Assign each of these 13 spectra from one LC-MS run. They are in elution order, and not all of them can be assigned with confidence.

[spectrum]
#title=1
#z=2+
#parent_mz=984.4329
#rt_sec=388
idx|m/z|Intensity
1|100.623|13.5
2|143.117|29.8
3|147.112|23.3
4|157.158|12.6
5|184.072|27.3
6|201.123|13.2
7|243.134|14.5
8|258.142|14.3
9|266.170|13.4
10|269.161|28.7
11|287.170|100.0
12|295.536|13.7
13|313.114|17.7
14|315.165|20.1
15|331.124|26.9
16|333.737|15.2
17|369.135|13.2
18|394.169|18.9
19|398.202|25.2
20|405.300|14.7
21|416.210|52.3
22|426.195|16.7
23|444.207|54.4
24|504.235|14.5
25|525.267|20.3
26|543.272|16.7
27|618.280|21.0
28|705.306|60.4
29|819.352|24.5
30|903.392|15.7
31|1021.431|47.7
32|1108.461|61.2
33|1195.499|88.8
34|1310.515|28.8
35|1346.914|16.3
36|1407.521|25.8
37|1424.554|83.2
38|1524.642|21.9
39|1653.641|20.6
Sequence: GSGIEVNDSSTTNSNNNEK at M+1
Chance of being right: 0.99
Modified residues: none
Chemical formula: C75H123N25O37
Residues the ladder does not order: G1-I4, N16-E18
Labelled peaks:
147.112	y1+
504.235	y4+
618.280	y5+
705.306	y6+
819.352	y7+
1021.431	y9+
1108.461	y10+
1195.499	y11+
1310.515	y12+
1424.554	y13+
315.165	b4+
444.207	b5+
543.272	b6+
258.142	y2-H2O+
903.392	y8-NH3+
1407.521	y13-NH3+
184.072	b3-H2O+
426.195	b5-H2O+
525.267	b6-H2O+
287.170	a4+
416.210	a5+

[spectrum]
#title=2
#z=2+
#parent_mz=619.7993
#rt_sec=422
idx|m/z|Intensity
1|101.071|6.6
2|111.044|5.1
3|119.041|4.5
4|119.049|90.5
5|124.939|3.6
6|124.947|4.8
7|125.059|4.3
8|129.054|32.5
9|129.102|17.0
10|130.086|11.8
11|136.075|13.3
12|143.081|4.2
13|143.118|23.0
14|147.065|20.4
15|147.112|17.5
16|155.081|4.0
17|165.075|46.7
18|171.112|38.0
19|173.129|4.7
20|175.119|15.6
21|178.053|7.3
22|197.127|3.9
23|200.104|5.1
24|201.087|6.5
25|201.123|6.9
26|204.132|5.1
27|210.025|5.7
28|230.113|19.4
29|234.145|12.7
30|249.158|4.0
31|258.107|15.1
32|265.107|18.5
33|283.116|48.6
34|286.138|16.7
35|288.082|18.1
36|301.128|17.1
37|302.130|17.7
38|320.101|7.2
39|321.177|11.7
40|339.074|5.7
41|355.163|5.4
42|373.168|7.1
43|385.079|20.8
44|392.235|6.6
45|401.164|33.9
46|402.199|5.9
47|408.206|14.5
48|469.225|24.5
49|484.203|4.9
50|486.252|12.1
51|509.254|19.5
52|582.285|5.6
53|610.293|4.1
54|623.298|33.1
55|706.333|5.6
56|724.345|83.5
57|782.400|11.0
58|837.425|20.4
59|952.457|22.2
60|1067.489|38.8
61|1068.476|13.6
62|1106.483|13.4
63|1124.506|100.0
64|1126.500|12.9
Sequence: IGDDLTNTSSSK at M+1
Chance of being right: 0.99
Modified residues: none
Chemical formula: C49H84N14O23
Residues the ladder does not order: none
Labelled peaks:
147.112	y1+
234.145	y2+
321.177	y3+
408.206	y4+
509.254	y5+
623.298	y6+
724.345	y7+
837.425	y8+
952.457	y9+
1067.489	y10+
1124.506	y11+
171.112	b2+
286.138	b3+
401.164	b4+
129.102	y1-H2O+
130.086	y1-NH3+
706.333	y7-H2O+
1106.483	y11-H2O+
143.118	a2+
373.168	a4+
610.293	prec-H2O++
288.082	int(GDD)

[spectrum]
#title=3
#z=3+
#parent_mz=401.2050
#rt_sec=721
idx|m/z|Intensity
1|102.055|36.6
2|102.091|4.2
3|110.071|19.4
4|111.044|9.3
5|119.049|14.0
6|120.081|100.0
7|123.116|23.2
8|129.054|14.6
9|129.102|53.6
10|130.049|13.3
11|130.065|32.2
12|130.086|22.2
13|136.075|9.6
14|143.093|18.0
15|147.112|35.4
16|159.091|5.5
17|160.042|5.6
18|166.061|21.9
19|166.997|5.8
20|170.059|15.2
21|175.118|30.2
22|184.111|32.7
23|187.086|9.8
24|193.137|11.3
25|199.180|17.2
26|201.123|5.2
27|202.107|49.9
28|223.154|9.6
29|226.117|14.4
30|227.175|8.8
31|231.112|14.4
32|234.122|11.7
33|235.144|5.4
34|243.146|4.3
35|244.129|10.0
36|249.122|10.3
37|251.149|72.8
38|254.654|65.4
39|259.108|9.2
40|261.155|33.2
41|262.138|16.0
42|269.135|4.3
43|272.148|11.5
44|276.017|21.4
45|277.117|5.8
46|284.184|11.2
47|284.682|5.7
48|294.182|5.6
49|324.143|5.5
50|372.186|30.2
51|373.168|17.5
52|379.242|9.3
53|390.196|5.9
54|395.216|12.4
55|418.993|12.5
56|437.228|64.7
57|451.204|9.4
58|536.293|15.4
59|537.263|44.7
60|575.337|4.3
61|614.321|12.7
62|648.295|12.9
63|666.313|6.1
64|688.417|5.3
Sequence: LHWVEFQ(deam)NK
Chance of being right: 0.65
Other candidates: LHWVEFQN(deam)K [0.30]
Labelled peaks, assuming the first:
147.112	y1+
261.155	y2+
390.196	y3+
537.263	y4+
269.135	y4++
666.313	y5+
251.149	b2+
437.228	b3+
536.293	b4+
129.102	y1-H2O+
130.086	y1-NH3+
243.146	y2-H2O+
244.129	y2-NH3+
372.186	y3-H2O+
373.168	y3-NH3+
187.086	y3-NH3++
648.295	y5-H2O+
223.154	a2+
102.055	Imm-E
110.071	Imm-H
120.081	Imm-F
159.091	Imm-W

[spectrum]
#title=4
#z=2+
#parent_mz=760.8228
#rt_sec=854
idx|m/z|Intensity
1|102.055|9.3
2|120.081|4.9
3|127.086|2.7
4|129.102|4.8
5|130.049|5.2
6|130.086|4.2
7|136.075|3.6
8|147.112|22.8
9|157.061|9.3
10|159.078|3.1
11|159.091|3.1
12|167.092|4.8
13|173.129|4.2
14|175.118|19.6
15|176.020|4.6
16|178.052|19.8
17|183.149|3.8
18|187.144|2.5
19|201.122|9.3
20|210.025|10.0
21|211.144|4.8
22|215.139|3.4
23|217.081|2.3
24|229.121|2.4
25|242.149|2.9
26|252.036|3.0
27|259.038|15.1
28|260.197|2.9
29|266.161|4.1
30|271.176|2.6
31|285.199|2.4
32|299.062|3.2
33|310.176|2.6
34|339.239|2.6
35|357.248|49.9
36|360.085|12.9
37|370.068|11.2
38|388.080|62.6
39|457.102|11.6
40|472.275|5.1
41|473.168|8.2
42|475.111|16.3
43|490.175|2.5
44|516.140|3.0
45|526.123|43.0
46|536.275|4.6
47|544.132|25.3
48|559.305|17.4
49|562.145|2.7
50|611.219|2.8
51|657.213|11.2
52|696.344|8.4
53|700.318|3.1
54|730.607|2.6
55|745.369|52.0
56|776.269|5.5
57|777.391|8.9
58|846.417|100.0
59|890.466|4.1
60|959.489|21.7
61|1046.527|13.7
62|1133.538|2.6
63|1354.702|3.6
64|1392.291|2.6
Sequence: C(pyrocam)DESSITGESDPIK
Chance of being right: 0.75
Labelled peaks:
147.112	y1+
260.197	y2+
357.248	y3+
472.275	y4+
559.305	y5+
745.369	y7+
846.417	y8+
959.489	y9+
1046.527	y10+
259.038	b2+
388.080	b3+
475.111	b4+
562.145	b5+
776.269	b7+
129.102	y1-H2O+
130.086	y1-NH3+
339.239	y3-H2O+
370.068	b3-H2O+
457.102	b4-H2O+
544.132	b5-H2O+
657.213	b6-H2O+
360.085	a3+
159.078	int(TG)
173.129	int(SI-CO)
183.149	int(PI-CO)
187.144	int(IT-CO)
201.122	int(SI)
211.144	int(PI)
215.139	int(IT)
217.081	int(ES)
102.055	Imm-E

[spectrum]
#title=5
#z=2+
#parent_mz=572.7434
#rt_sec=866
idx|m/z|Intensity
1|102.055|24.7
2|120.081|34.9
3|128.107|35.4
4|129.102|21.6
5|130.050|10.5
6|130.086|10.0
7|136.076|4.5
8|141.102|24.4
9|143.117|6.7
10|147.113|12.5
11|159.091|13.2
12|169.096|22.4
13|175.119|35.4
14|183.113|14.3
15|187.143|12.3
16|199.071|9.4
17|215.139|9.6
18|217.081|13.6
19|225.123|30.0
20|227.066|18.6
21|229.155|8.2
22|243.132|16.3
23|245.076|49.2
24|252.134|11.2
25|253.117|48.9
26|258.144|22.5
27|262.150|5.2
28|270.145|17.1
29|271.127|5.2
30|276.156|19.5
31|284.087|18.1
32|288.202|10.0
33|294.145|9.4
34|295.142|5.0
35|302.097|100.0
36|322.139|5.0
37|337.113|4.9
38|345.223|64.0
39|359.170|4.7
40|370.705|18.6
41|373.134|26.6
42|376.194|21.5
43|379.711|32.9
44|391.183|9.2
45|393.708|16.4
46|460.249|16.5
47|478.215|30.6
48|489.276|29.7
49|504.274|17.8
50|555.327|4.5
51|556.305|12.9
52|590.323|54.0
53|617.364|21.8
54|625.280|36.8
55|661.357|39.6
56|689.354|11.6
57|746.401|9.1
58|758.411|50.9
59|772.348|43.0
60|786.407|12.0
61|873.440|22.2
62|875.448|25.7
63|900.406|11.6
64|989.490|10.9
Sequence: (fo)-SEGAFFSDEK
Chance of being right: 0.75
Other candidates: S(fo)EGAFFSDEK [0.15]
Labelled peaks, assuming the first:
147.113	y1+
276.156	y2+
391.183	y3+
478.215	y4+
625.280	y5+
772.348	y6+
900.406	y8+
245.076	b2+
302.097	b3+
373.134	b4+
129.102	y1-H2O+
130.086	y1-NH3+
258.144	y2-H2O+
227.066	b2-H2O+
284.087	b3-H2O+
217.081	a2+
102.055	Imm-E
120.081	Imm-F

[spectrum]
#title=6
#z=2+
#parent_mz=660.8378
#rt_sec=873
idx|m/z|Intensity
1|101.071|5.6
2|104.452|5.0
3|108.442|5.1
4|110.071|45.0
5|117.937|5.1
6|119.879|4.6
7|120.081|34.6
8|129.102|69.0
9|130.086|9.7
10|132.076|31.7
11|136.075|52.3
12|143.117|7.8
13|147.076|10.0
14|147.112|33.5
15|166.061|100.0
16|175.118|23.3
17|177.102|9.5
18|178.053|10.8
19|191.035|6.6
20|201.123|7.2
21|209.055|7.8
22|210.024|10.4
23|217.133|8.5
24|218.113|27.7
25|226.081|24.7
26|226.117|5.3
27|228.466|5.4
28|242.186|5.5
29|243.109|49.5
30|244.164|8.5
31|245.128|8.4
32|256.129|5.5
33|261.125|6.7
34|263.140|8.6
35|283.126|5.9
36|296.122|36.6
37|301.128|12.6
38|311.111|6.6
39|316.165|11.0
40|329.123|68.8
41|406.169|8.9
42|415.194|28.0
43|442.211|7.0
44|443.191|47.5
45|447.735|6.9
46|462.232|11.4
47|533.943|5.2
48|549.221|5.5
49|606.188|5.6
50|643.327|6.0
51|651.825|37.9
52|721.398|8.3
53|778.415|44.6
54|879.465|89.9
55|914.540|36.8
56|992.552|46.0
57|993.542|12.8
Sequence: (fo)-HYLTGAFQVTR
Chance of being right: 0.80
Labelled peaks:
175.118	y1+
721.398	y6+
778.415	y7+
879.465	y8+
992.552	y9+
166.061	b1+
329.123	b2+
442.211	b3+
311.111	b2-H2O+
301.128	a2+
651.825	prec-H2O++
201.123	int(VT)
101.071	Imm-Q
110.071	Imm-H
120.081	Imm-F
136.075	Imm-Y

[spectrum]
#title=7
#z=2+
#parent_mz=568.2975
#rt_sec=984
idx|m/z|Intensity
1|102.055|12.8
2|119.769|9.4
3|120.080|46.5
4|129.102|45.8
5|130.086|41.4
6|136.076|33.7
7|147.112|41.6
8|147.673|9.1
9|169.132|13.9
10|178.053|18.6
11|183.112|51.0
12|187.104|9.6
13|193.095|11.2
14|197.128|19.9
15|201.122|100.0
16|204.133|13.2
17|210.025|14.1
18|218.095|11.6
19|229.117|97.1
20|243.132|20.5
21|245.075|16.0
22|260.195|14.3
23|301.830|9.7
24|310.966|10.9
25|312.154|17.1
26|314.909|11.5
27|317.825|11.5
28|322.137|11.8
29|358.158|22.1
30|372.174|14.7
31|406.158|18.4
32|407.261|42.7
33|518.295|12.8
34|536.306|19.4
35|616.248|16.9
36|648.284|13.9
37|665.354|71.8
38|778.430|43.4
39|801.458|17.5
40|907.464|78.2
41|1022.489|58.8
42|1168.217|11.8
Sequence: LDEIEQ(deam)FIK
Chance of being right: 0.99
Modified residues: deamidation on Q6
Chemical formula: C52H82N10O18
Residues the ladder does not order: none
Labelled peaks:
147.112	y1+
260.195	y2+
407.261	y3+
536.306	y4+
665.354	y5+
778.430	y6+
907.464	y7+
1022.489	y8+
229.117	b2+
358.158	b3+
129.102	y1-H2O+
130.086	y1-NH3+
518.295	y4-H2O+
201.122	a2+
243.132	int(EI)
245.075	int(DE)
372.174	int(EIE)
406.158	int(EQ(deam)F)
102.055	Imm-E
120.080	Imm-F

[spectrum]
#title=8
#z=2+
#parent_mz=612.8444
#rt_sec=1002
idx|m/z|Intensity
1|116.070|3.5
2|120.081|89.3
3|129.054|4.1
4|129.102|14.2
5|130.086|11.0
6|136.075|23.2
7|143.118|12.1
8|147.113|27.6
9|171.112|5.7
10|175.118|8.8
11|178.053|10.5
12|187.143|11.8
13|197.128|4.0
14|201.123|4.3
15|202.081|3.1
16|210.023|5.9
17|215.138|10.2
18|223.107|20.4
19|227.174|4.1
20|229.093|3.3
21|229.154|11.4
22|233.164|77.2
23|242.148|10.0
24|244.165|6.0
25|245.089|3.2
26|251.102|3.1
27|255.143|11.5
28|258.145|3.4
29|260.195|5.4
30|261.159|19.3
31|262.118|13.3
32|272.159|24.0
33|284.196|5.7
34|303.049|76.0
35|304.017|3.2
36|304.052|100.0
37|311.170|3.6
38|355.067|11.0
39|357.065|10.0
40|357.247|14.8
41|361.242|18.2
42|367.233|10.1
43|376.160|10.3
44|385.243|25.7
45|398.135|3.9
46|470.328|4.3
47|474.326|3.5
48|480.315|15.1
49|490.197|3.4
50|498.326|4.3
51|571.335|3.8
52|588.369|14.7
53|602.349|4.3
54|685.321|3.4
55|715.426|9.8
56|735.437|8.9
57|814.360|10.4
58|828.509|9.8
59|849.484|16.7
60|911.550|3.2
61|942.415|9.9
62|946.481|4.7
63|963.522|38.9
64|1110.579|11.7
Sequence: IFNNFNLTIK at M+1
Chance of being right: 0.99
Modified residues: none
Chemical formula: C58H90N14O15
Residues the ladder does not order: I1-F2
Labelled peaks:
147.113	y1+
260.195	y2+
361.242	y3+
474.326	y4+
588.369	y5+
735.437	y6+
849.484	y7+
963.522	y8+
261.159	b2+
129.102	y1-H2O+
130.086	y1-NH3+
946.481	b8-H2O+
233.164	a2+
376.160	int(FNN)
120.081	Imm-F

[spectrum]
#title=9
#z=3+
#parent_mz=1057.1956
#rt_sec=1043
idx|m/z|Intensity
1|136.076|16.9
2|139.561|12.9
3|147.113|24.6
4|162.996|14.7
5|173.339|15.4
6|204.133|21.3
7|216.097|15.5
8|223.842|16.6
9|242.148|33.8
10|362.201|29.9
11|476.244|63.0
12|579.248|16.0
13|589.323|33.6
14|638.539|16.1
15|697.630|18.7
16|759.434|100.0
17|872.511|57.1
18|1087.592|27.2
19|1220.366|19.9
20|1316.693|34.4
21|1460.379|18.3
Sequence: LQSSYLDQANQESSSTLTQSQLGIINASGK at M+1
Chance of being right: 0.90
Modified residues: none
Chemical formula: C132H218N38O52
Residues the ladder does not order: L1-Q2, S3-L17, T18-Q19, S20-Q21, G23-I24, A27-S28
Labelled peaks:
147.113	y1+
204.133	y2+
362.201	y4+
476.244	y5+
589.323	y6+
759.434	y8+
872.511	y9+
1087.592	y11+
1316.693	y13+
242.148	b2+
216.097	int(QS)
136.076	Imm-Y

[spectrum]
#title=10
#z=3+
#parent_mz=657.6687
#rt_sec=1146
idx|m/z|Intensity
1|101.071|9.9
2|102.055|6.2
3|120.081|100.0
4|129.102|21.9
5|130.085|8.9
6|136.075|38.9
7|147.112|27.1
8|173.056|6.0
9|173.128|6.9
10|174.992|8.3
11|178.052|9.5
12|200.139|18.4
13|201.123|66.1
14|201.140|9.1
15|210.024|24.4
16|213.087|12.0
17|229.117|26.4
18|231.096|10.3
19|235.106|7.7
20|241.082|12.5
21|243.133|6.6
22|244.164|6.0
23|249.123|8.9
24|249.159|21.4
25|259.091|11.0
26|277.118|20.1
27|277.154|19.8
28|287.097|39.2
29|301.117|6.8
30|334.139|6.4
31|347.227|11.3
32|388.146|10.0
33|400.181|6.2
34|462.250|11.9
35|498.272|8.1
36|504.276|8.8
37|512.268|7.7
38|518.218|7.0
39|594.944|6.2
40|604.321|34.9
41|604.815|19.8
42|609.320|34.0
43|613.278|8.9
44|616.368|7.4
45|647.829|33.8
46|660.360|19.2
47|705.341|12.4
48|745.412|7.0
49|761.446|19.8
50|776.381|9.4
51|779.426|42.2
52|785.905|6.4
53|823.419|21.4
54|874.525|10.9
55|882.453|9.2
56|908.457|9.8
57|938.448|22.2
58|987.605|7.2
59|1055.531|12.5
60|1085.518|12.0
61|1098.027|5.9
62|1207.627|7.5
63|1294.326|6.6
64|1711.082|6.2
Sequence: DGNLYISPDLHELLQDK at M+1
Chance of being right: 0.99
Modified residues: none
Chemical formula: C87H136N22O30
Residues the ladder does not order: D1-G2, Y5-I6, P8-D9, L13-D16
Labelled peaks:
147.112	y1+
616.368	y5+
745.412	y6+
882.453	y7+
498.272	y8++
1207.627	y10+
604.321	y10++
647.829	y11++
785.905	y13++
173.056	b2+
287.097	b3+
400.181	b4+
129.102	y1-H2O+
130.085	y1-NH3+
504.276	int(NLYI)
101.071	Imm-Q
102.055	Imm-E
136.075	Imm-Y

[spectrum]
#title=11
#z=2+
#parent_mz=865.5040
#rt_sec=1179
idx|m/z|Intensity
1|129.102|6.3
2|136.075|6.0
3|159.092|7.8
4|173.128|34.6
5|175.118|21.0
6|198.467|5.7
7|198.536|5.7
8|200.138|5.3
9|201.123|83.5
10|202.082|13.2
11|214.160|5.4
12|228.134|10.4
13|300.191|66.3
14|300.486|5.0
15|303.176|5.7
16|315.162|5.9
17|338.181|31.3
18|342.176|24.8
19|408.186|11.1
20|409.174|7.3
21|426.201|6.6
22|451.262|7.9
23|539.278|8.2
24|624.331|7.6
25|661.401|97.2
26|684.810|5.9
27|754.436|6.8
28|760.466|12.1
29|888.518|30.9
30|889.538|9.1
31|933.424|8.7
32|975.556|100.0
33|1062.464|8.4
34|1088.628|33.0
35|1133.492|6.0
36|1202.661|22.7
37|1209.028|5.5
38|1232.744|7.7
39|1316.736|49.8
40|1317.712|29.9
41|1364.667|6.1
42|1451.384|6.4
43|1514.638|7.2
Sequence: SLVINNLSQVPLIYR at M+1
Chance of being right: 0.99
Modified residues: none
Chemical formula: C79H133N21O22
Residues the ladder does not order: S1-L2, P11-L12
Labelled peaks:
175.118	y1+
338.181	y2+
451.262	y3+
661.401	y5+
760.466	y6+
888.518	y7+
975.556	y8+
1088.628	y9+
1202.661	y10+
1316.736	y11+
201.123	b2+
300.191	b3+
754.436	b7+
624.331	b6-NH3+
173.128	a2+
200.138	int(IN-CO)
228.134	int(IN)
342.176	int(INN)
136.075	Imm-Y

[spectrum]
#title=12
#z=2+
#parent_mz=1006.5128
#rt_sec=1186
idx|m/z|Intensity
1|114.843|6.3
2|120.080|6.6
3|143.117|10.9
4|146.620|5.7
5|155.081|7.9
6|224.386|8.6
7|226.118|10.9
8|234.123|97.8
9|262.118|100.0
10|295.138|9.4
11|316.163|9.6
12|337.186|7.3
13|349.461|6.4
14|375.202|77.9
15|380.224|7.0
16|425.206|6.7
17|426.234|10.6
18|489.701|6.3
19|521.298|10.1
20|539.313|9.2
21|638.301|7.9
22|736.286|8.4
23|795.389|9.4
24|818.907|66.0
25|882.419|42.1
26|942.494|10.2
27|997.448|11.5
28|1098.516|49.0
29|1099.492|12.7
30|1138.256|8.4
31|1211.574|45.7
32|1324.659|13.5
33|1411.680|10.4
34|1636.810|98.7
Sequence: NFIPGASILTDSGAELSYR at M+1
Chance of being right: 0.99
Modified residues: none
Chemical formula: C89H139N23O30
Residues the ladder does not order: N1-F2, P4-A6, G13-L16, S17-R19
Labelled peaks:
425.206	y3+
795.389	y7+
882.419	y8+
997.448	y9+
1098.516	y10+
1211.574	y11+
1324.659	y12+
1411.680	y13+
1636.810	y16+
818.907	y16++
262.118	b2+
375.202	b3+
234.123	a2+
155.081	int(PG)
226.118	int(PGA)
539.313	int(PGASIL)
120.080	Imm-F

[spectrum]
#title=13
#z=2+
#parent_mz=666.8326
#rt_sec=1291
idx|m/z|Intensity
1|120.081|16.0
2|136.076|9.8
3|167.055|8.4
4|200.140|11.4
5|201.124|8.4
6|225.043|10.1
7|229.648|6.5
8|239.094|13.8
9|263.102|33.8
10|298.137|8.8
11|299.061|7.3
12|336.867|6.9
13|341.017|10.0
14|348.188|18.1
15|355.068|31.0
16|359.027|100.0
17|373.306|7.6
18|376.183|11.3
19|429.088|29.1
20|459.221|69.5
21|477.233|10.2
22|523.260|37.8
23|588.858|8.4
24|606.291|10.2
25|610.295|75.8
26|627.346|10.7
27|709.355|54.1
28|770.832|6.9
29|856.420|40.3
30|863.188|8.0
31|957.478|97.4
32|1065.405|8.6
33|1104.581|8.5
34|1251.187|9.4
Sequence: (fo)-YAITFVSGSGFR
Chance of being right: 0.90
Modified residues: formylation on the N-terminus
Chemical formula: C62H89N15O18
Residues the ladder does not order: Y1-A2, G8-R12
Labelled peaks:
523.260	y5+
610.295	y6+
709.355	y7+
856.420	y8+
957.478	y9+
263.102	b2+
376.183	b3+
477.233	b4+
459.221	b4-H2O+
606.291	b5-H2O+
348.188	a3+
120.081	Imm-F
136.076	Imm-Y

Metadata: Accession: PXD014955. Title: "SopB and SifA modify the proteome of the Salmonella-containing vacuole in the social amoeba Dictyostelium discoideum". Organisms in this study: Dictyostelium discoideum and Salmonella enterica subsp. enterica serovar Typhimurium str. 14028S. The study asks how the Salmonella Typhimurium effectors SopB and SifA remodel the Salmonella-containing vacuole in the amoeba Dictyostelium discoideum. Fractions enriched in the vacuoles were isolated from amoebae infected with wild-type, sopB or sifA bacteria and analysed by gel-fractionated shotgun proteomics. Protease used: trypsin. The mass spectrometer used was Q Exactive, with HCD as the fragmentation method.